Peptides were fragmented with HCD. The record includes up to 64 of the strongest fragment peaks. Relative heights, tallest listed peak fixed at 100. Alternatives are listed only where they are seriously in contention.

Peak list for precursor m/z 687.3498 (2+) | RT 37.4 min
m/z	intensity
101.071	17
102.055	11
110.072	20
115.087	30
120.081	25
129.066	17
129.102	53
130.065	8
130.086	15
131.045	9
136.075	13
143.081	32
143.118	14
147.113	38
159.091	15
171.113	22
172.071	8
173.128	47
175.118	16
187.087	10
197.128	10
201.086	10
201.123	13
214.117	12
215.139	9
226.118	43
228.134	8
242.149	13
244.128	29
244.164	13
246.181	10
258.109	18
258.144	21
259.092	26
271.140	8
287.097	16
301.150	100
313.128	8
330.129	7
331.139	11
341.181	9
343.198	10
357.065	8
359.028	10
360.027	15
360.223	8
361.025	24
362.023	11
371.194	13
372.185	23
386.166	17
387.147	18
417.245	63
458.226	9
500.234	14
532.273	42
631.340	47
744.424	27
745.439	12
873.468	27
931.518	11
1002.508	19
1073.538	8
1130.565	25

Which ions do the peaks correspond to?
{"GA-28 internal": 101.071, "imm. E": 102.055, "GA internal": 129.066, "y1-18": 129.102, "y1-17": 130.086, "b1": 131.045, "IG-28 internal": 143.118, "y1": 147.113, "IG internal": 171.113, "GN internal": 172.071, "AE internal": 201.086, "NV internal": 214.117, "b2-18": 226.118, "IGA internal": 242.149, "b2": 244.128, "y2": 246.181, "GAE internal": 258.109, "EE internal": 259.092, "GNV internal": 271.140, "DGN internal": 287.097, "b3": 301.150, "AEE internal": 330.129, "y3-17": 343.198, "y3": 360.223, "IGAE internal": 371.194, "b4": 372.185, "VDGN internal": 386.166, "y4": 417.245, "y5": 532.273, "y6": 631.340, "y7": 744.424, "y8": 873.468, "y9": 1002.508, "y10": 1073.538, "y11": 1130.565}

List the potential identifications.
1. (+43.01)-SIGAEEIVDGNVK (0.99)

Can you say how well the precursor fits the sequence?
Computed m/z 687.3490, giving +1.2 ppm error.

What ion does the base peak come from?
Peak m/z 301.150 -> b3: the first 3 residues (SIG), charge 1+.

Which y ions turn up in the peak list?
y1, y2, y3, y4, y5, y6, y7, y8, y9, y10 and y11.